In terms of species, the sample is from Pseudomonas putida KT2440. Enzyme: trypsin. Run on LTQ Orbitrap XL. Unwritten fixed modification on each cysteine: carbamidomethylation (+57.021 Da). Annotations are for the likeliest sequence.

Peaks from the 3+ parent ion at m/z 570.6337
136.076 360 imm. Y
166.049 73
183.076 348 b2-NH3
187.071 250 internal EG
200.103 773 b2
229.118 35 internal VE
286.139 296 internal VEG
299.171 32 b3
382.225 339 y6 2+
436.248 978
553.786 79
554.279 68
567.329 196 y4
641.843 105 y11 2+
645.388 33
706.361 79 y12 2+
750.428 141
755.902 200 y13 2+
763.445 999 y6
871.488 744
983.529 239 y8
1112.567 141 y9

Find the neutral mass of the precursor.
The calculation (m/z − 1.00728) × 3 returns 1708.879 Da.

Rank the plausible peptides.
AQVEGLEGYPVYTRK
P(correct): 0.95